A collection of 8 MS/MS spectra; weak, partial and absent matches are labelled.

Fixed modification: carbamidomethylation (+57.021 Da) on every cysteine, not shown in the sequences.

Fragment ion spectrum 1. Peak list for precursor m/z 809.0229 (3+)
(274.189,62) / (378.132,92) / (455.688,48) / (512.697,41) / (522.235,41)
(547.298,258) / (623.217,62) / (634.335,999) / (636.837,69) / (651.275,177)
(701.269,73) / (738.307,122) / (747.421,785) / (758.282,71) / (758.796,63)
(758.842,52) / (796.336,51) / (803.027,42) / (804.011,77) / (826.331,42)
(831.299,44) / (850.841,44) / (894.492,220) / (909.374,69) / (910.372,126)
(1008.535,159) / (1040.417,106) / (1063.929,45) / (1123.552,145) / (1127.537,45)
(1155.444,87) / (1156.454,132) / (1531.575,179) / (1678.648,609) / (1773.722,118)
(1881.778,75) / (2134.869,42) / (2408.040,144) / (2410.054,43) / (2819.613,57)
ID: RYSDESGNMDFDNFISCLVR
Est. probability: 99%
Modifications: only the fixed ones | Precursor mass error: -0.2 ppm | Cleavages seen: 13 of 19 | Protein: Calpain small subunit 1 (CAPNS1, P04632)
Marked peaks:
(274.189,62) = y2+ / (378.132,92) = int DFD / (455.688,48) = n/a / (512.697,41) = n/a / (522.235,41) = b4+
(547.298,258) = y4+ / (623.217,62) = n/a / (634.335,999) = y5+ / (636.837,69) = n/a / (651.275,177) = b5+
(701.269,73) = n/a / (738.307,122) = b6+ / (747.421,785) = y6+ / (758.282,71) = n/a / (758.796,63) = n/a
(758.842,52) = y12++ / (796.336,51) = n/a / (803.027,42) = precursor-H2O+++ / (804.011,77) = n/a / (826.331,42) = n/a
(831.299,44) = n/a / (850.841,44) = n/a / (894.492,220) = y7+ / (909.374,69) = b8+ / (910.372,126) = n/a
(1008.535,159) = y8+ / (1040.417,106) = b9+ / (1063.929,45) = n/a / (1123.552,145) = y9+ / (1127.537,45) = n/a
(1155.444,87) = b10+ / (1156.454,132) = n/a / (1531.575,179) = b13+ / (1678.648,609) = b14+ / (1773.722,118) = b15-H2O+
(1881.778,75) = n/a / (2134.869,42) = b18-NH3+ / (2408.040,144) = n/a / (2410.054,43) = n/a / (2819.613,57) = n/a

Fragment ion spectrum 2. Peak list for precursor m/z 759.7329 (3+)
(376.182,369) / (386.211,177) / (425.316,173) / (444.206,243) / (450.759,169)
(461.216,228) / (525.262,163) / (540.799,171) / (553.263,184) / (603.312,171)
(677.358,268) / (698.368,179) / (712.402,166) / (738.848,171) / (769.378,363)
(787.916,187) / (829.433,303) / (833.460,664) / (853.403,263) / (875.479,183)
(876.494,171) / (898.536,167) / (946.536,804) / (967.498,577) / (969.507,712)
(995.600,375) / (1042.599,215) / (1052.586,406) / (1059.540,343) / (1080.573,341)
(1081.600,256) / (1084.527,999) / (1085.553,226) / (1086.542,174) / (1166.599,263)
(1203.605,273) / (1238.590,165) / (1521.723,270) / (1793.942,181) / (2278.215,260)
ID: NGWKPVGDLLIDSLQDHIEK
Est. probability: 90%
Modifications: none | Precursor mass error: -1.4 ppm | Cleavages seen: 7 of 19 | Protein: Utrophin (UTRN, P46939)
Marked peaks:
(376.182,369) = n/a / (386.211,177) = n/a / (425.316,173) = n/a / (444.206,243) = int DSLQ / (450.759,169) = n/a
(461.216,228) = n/a / (525.262,163) = n/a / (540.799,171) = b10++ / (553.263,184) = n/a / (603.312,171) = n/a
(677.358,268) = n/a / (698.368,179) = b13++ / (712.402,166) = y12++ / (738.848,171) = n/a / (769.378,363) = y6+
(787.916,187) = n/a / (829.433,303) = n/a / (833.460,664) = n/a / (853.403,263) = n/a / (875.479,183) = n/a
(876.494,171) = n/a / (898.536,167) = n/a / (946.536,804) = n/a / (967.498,577) = b9+ / (969.507,712) = y8+
(995.600,375) = n/a / (1042.599,215) = n/a / (1052.586,406) = a10+ / (1059.540,343) = n/a / (1080.573,341) = b10+
(1081.600,256) = n/a / (1084.527,999) = y9+ / (1085.553,226) = n/a / (1086.542,174) = n/a / (1166.599,263) = n/a
(1203.605,273) = n/a / (1238.590,165) = n/a / (1521.723,270) = n/a / (1793.942,181) = n/a / (2278.215,260) = n/a

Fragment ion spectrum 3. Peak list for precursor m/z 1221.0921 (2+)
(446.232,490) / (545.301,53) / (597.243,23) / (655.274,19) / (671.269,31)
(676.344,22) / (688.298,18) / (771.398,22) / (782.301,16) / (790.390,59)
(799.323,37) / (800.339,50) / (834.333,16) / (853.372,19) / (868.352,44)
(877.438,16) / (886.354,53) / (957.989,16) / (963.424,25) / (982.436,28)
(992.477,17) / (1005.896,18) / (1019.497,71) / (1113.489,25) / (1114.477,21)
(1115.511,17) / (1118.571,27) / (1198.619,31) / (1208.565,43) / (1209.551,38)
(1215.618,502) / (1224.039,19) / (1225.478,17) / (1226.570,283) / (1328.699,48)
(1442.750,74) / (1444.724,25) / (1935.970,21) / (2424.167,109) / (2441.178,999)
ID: FSDASYQSINIPVTQNMVPSSR
Est. probability: 99%
Modifications: none | Precursor mass error: +0.2 ppm | Cleavages seen: 12 of 21 | Protein: Complement C5 (C5, P01031)
Marked peaks:
(446.232,490) = y4+ / (545.301,53) = y5+ / (597.243,23) = n/a / (655.274,19) = n/a / (671.269,31) = b6+
(676.344,22) = y6+ / (688.298,18) = n/a / (771.398,22) = n/a / (782.301,16) = b7-NH3+ / (790.390,59) = y7+
(799.323,37) = b7+ / (800.339,50) = n/a / (834.333,16) = n/a / (853.372,19) = n/a / (868.352,44) = b8-H2O+
(877.438,16) = y16-NH3++ / (886.354,53) = b8+ / (957.989,16) = n/a / (963.424,25) = n/a / (982.436,28) = n/a
(992.477,17) = n/a / (1005.896,18) = n/a / (1019.497,71) = y9+ / (1113.489,25) = b10+ / (1114.477,21) = n/a
(1115.511,17) = n/a / (1118.571,27) = y10+ / (1198.619,31) = n/a / (1208.565,43) = b11-H2O+ / (1209.551,38) = b11-NH3+
(1215.618,502) = y11+ / (1224.039,19) = n/a / (1225.478,17) = n/a / (1226.570,283) = b11+ / (1328.699,48) = y12+
(1442.750,74) = y13+ / (1444.724,25) = n/a / (1935.970,21) = n/a / (2424.167,109) = n/a / (2441.178,999) = precursor+

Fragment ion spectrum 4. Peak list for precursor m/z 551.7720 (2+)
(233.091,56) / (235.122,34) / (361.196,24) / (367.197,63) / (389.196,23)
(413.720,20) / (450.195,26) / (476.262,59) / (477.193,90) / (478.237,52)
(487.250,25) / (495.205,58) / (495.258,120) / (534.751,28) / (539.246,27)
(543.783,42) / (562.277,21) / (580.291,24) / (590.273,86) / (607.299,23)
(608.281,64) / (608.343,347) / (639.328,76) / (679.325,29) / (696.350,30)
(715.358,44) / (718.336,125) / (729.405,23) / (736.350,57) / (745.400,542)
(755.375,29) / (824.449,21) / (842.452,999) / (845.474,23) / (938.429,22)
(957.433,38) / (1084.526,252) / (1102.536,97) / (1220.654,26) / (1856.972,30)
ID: EMPHLQYGK
Est. probability: 99%
Modifications: none | Precursor mass error: +1.6 ppm | Cleavages seen: 6 of 8 | Protein: Collagen alpha-1(VIII) chain (COL8A1, P27658)
Marked peaks:
(233.091,56) = a2+ / (235.122,34) = n/a / (361.196,24) = n/a / (367.197,63) = y3+ / (389.196,23) = n/a
(413.720,20) = n/a / (450.195,26) = n/a / (476.262,59) = int PHLQ / (477.193,90) = b4-H2O+ / (478.237,52) = y4-NH3+
(487.250,25) = y8++ / (495.205,58) = b4+ / (495.258,120) = y4+ / (534.751,28) = n/a / (539.246,27) = n/a
(543.783,42) = n/a / (562.277,21) = n/a / (580.291,24) = a5+ / (590.273,86) = b5-H2O+ / (607.299,23) = n/a
(608.281,64) = b5+ / (608.343,347) = y5+ / (639.328,76) = int PHLQY / (679.325,29) = n/a / (696.350,30) = int PHLQYG
(715.358,44) = n/a / (718.336,125) = b6-H2O+ / (729.405,23) = n/a / (736.350,57) = b6+ / (745.400,542) = y6+
(755.375,29) = n/a / (824.449,21) = n/a / (842.452,999) = y7+ / (845.474,23) = n/a / (938.429,22) = b8-H2O+
(957.433,38) = n/a / (1084.526,252) = n/a / (1102.536,97) = precursor+ / (1220.654,26) = n/a / (1856.972,30) = n/a

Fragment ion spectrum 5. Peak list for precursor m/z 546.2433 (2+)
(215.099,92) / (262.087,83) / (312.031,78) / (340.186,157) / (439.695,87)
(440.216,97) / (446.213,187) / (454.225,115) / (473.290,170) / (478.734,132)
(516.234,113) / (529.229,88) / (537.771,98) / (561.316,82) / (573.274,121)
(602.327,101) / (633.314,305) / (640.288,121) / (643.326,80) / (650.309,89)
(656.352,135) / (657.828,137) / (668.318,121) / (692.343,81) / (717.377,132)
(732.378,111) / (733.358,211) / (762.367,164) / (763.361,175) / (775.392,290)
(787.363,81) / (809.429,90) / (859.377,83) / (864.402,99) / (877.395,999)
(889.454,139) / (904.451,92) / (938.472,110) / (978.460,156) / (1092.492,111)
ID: DVDECLQGR
Est. probability: 99%
Modifications: only the fixed ones | Precursor mass error: +0.7 ppm | Cleavages seen: 3 of 8 | Protein: Growth arrest-specific protein 6 (GAS6, Q14393)
Marked peaks:
(215.099,92) = n/a / (262.087,83) = n/a / (312.031,78) = n/a / (340.186,157) = n/a / (439.695,87) = n/a
(440.216,97) = n/a / (446.213,187) = n/a / (454.225,115) = n/a / (473.290,170) = y4+ / (478.734,132) = n/a
(516.234,113) = n/a / (529.229,88) = n/a / (537.771,98) = n/a / (561.316,82) = n/a / (573.274,121) = n/a
(602.327,101) = n/a / (633.314,305) = n/a / (640.288,121) = n/a / (643.326,80) = n/a / (650.309,89) = n/a
(656.352,135) = n/a / (657.828,137) = n/a / (668.318,121) = n/a / (692.343,81) = n/a / (717.377,132) = n/a
(732.378,111) = n/a / (733.358,211) = n/a / (762.367,164) = y6+ / (763.361,175) = n/a / (775.392,290) = n/a
(787.363,81) = n/a / (809.429,90) = n/a / (859.377,83) = y7-H2O+ / (864.402,99) = n/a / (877.395,999) = y7+
(889.454,139) = n/a / (904.451,92) = n/a / (938.472,110) = n/a / (978.460,156) = n/a / (1092.492,111) = n/a

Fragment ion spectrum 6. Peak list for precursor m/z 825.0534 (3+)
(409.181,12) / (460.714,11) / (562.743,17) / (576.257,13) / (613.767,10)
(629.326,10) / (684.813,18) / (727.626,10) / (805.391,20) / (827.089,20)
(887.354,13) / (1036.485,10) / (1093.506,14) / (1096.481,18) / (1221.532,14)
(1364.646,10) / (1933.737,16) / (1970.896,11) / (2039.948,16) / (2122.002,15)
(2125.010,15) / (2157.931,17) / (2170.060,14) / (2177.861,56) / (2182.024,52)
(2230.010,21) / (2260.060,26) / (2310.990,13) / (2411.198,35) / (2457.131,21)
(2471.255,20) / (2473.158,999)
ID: (ac)-ATHGQTCARPMCIPPSYADLGK
Est. probability: 55%
Lower-ranked matches: other 45%
Marked peaks:
(409.181,12) = b4+ / (460.714,11) = n/a / (562.743,17) = n/a / (576.257,13) = n/a / (613.767,10) = n/a
(629.326,10) = n/a / (684.813,18) = n/a / (727.626,10) = n/a / (805.391,20) = n/a / (827.089,20) = n/a
(887.354,13) = n/a / (1036.485,10) = n/a / (1093.506,14) = n/a / (1096.481,18) = n/a / (1221.532,14) = n/a
(1364.646,10) = n/a / (1933.737,16) = n/a / (1970.896,11) = b17+ / (2039.948,16) = n/a / (2122.002,15) = y19+
(2125.010,15) = n/a / (2157.931,17) = n/a / (2170.060,14) = n/a / (2177.861,56) = n/a / (2182.024,52) = n/a
(2230.010,21) = n/a / (2260.060,26) = n/a / (2310.990,13) = n/a / (2411.198,35) = n/a / (2457.131,21) = n/a
(2471.255,20) = n/a / (2473.158,999) = n/a

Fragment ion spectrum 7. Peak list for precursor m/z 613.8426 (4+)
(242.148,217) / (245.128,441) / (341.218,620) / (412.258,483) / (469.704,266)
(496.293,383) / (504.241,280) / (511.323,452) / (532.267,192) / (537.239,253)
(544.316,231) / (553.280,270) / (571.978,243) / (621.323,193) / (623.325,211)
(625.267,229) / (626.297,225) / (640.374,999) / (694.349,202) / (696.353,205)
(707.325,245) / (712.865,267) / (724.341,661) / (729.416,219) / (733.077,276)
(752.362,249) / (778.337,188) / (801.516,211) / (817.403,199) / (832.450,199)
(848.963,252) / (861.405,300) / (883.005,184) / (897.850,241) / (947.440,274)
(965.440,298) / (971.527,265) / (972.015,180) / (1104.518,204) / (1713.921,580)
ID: AAVLWEVKKPFSIEDVEVAPPK
Est. probability: 90%
Modifications: none | Precursor mass error: -0.0 ppm | Cleavages seen: 6 of 21 | Protein: All-trans-retinol dehydrogenase [NAD(+)] ADH1B (ADH1B, P00325)
Marked peaks:
(242.148,217) = b3+ / (245.128,441) = n/a / (341.218,620) = y3+ / (412.258,483) = y4+ / (469.704,266) = n/a
(496.293,383) = n/a / (504.241,280) = n/a / (511.323,452) = y5+ / (532.267,192) = n/a / (537.239,253) = n/a
(544.316,231) = n/a / (553.280,270) = n/a / (571.978,243) = b15+++ / (621.323,193) = n/a / (623.325,211) = n/a
(625.267,229) = n/a / (626.297,225) = n/a / (640.374,999) = y6+ / (694.349,202) = n/a / (696.353,205) = n/a
(707.325,245) = n/a / (712.865,267) = n/a / (724.341,661) = n/a / (729.416,219) = n/a / (733.077,276) = n/a
(752.362,249) = n/a / (778.337,188) = n/a / (801.516,211) = n/a / (817.403,199) = n/a / (832.450,199) = n/a
(848.963,252) = b15-NH3++ / (861.405,300) = n/a / (883.005,184) = y16-H2O++ / (897.850,241) = n/a / (947.440,274) = n/a
(965.440,298) = n/a / (971.527,265) = b17++ / (972.015,180) = n/a / (1104.518,204) = n/a / (1713.921,580) = b15+

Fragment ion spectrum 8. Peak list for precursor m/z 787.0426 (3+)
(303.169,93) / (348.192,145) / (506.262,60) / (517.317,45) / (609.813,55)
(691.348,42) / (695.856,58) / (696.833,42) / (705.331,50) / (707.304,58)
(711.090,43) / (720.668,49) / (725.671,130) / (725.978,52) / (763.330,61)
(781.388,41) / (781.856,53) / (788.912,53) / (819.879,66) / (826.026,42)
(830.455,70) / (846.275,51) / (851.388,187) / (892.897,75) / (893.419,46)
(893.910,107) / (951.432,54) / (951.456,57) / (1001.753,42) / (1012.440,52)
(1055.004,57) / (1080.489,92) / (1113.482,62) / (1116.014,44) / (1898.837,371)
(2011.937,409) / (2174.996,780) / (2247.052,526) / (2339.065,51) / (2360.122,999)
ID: IAYINFLNHCYVDTEVEMK
Est. probability: 90%
Modifications: only the fixed ones | Precursor mass error: +1.5 ppm | Cleavages seen: 7 of 18 | Protein: Inositol 1,4,5-trisphosphate-gated calcium channel ITPR1 (ITPR1, Q14643)
Marked peaks:
(303.169,93) = n/a / (348.192,145) = b3+ / (506.262,60) = y4+ / (517.317,45) = n/a / (609.813,55) = n/a
(691.348,42) = n/a / (695.856,58) = n/a / (696.833,42) = b11-NH3++ / (705.331,50) = b11++ / (707.304,58) = n/a
(711.090,43) = n/a / (720.668,49) = n/a / (725.671,130) = y17+++ / (725.978,52) = n/a / (763.330,61) = n/a
(781.388,41) = n/a / (781.856,53) = n/a / (788.912,53) = n/a / (819.879,66) = n/a / (826.026,42) = n/a
(830.455,70) = n/a / (846.275,51) = n/a / (851.388,187) = y7+ / (892.897,75) = y14++ / (893.419,46) = n/a
(893.910,107) = n/a / (951.432,54) = n/a / (951.456,57) = n/a / (1001.753,42) = n/a / (1012.440,52) = n/a
(1055.004,57) = n/a / (1080.489,92) = n/a / (1113.482,62) = n/a / (1116.014,44) = n/a / (1898.837,371) = y15+
(2011.937,409) = y16+ / (2174.996,780) = y17+ / (2247.052,526) = n/a / (2339.065,51) = n/a / (2360.122,999) = n/a

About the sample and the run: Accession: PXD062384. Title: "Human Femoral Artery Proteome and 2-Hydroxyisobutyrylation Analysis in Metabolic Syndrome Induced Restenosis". Species sampled: Homo sapiens. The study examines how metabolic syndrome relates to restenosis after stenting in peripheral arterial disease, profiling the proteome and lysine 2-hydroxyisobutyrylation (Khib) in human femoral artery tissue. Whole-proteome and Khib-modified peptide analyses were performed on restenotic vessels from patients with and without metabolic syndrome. The proteins had been digested by trypsin. Source instrument: timsTOF Pro. These are deconvoluted peaks, so an ion of higher charge, the precursor included, can appear at its 1+ m/z.